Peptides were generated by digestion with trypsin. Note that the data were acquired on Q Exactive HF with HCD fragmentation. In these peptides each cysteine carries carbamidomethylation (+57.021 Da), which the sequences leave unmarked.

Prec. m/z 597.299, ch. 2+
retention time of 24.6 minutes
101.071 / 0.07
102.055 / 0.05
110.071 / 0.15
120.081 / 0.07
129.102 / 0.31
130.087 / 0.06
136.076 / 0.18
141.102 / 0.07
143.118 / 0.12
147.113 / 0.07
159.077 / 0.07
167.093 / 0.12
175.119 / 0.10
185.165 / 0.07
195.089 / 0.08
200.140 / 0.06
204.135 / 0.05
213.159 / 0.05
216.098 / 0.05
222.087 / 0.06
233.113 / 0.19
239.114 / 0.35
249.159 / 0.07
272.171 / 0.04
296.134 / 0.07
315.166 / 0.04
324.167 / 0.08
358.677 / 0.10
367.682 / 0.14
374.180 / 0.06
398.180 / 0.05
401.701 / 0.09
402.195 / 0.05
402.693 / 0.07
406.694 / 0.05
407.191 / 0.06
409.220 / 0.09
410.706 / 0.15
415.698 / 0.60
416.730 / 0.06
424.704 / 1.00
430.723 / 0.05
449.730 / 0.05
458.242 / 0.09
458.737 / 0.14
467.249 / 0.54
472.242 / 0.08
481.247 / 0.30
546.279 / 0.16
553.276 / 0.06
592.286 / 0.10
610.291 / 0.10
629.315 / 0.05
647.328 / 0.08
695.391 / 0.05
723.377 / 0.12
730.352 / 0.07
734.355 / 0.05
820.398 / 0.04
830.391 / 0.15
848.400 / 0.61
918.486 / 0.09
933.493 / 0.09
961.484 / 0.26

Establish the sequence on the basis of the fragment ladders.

The neutral mass is 1192.583 Da for the 2+ precursor at m/z 597.299.

Reading the b ions from the N-terminus, with a proton (1.007) as the start:
b2 239.114: +238.107 = a gap, perhaps H + T
b3 296.134: +57.020 = G
b4 409.220: +113.086 = L/I
b5 546.279: +137.059 = H
b6 647.328: +101.049 = T
b7 734.355: +87.027 = S
b8 848.400: +114.045 = N
b9 961.484: +113.084 = L/I
The last b ion falls 214.10 short of MH+ minus water, which corresponds to a gap, perhaps D + V

Reading, N- to C-terminus: [238.107 Da]GLHTSNL[214.10 Da] (unresolved stretches are given as masses). L stands for leucine or isoleucine, which have the same mass.

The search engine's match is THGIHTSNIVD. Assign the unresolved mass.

TH accounts for the 238.107 gap (calc. 238.107).
VD accounts for the 214.10 gap (calc. 214.095).
Total: 1192.584 Da calculated, 1192.583 Da from the precursor.

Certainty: 99%
Explained peaks: 233.113 [y(2) +VD]; 449.730 [y(8)^2]; 239.114 [b(2) +TH]; 296.134 [b(3) +G]; 409.220 [b(4) +I]; 546.279 [b(5) +H]; 647.328 [b(6) +T]; 324.167 [b(6)^2]; 734.355 [b(7) +S]; 367.682 [b(7)^2]; 848.400 [b(8) +N]; 424.704 [b(8)^2]; 961.484 [b(9) +I]; 481.247 [b(9)^2]; 629.315 [b(6)-H2O]; 358.677 [b(7)-H2O^2]; 830.391 [b(8)-H2O]; 415.698 [b(8)-H2O^2]; 472.242 [b(9)-H2O^2]; 933.493 [a(9)]; 167.093 [int(HG-CO)]; 185.165 [int(IV-CO)]; 195.089 [int(HG)]; 213.159 [int(IV)]; 315.166 [int(SNI)]; 110.071 [Imm-H]